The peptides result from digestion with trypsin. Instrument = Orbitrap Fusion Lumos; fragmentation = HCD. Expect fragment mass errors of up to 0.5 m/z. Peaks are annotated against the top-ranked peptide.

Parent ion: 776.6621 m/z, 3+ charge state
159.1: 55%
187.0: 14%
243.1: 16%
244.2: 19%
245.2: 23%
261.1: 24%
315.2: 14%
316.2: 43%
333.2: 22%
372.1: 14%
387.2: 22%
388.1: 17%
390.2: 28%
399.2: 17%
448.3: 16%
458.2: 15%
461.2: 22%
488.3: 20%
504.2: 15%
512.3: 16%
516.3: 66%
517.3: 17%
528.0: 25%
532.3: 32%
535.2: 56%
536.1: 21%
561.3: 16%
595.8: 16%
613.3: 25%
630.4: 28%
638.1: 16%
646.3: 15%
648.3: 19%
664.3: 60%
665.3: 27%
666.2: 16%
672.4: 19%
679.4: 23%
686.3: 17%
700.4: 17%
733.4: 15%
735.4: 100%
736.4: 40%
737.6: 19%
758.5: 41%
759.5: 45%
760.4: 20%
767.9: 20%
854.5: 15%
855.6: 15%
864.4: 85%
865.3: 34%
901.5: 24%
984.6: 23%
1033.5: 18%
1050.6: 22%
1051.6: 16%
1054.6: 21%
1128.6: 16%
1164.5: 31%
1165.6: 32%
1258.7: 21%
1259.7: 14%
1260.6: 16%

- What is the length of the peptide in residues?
  The peptide is 22 residues long.

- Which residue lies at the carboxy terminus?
  Arginine, i.e. R.

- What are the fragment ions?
  333.2 y3 +ASR
448.3 y4 +D
535.2 y5 +S
664.3 y6 +E
735.4 y7 +A
864.4 y8 +E
1050.6 y9 +W
648.3 y12²⁺ +MGG
686.3 b7
1033.5 b10 +FAE
244.2 y2-H2O
315.2 y3-H2O
316.2 y3-NH3
646.3 y6-H2O
1164.5 y11 or b11
159.1 W immonium
536.1 y5 13C
665.3 y6 13C
736.4 y7 13C
865.3 y8 13C
1051.6 y9 13C

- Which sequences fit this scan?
  AGELEGEFAEMGGWEAESDASR, 99%

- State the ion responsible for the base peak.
  Peak m/z 735.4 -> y7: the last 7 residues (AESDASR), charge 1+.